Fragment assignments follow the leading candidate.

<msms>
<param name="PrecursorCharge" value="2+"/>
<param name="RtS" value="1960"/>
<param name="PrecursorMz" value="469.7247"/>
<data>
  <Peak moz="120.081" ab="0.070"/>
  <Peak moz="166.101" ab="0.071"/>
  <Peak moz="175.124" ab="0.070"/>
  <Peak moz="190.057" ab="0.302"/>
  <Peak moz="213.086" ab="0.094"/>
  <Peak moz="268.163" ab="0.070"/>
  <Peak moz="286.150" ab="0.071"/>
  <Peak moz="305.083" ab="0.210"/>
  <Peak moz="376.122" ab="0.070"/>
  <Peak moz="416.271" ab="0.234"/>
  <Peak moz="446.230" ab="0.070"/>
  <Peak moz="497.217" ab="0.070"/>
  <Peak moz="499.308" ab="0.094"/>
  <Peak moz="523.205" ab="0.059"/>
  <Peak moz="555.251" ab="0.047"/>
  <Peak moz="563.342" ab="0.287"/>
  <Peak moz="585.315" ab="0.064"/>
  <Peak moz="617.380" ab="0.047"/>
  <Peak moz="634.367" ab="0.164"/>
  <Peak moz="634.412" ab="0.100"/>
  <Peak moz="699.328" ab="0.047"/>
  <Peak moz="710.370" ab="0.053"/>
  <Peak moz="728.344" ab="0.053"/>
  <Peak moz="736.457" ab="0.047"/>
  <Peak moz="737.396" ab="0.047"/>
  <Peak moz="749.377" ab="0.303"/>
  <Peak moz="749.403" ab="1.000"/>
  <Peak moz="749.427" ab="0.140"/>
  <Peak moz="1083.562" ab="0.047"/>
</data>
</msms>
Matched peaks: 120.08 = immonium F; 175.12 = y1+; 190.06 = b1+; 286.15 = y2-NH3+; 305.08 = b2+; 376.12 = b3+; 416.27 = y3+; 523.21 = b4+; 563.34 = y4+; 634.37 = y5+; 749.40 = y6+
Top hit: (+42.01)-M(+15.99)DAFLQR
Confidence in the match: confident
PTMs: acetylation on the N-terminus and oxidation on M1; Molecular formula: C40H63N11O13S; Theoretical neutral mass: 937.4328 Da; Error: +2.2 ppm; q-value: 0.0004; Observed mass: 937.435 Da

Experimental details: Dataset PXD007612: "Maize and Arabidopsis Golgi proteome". The study's record names Arabidopsis thaliana and Zea mays. Enzyme: trypsin. Mass spectrometer: TripleTOF 5600.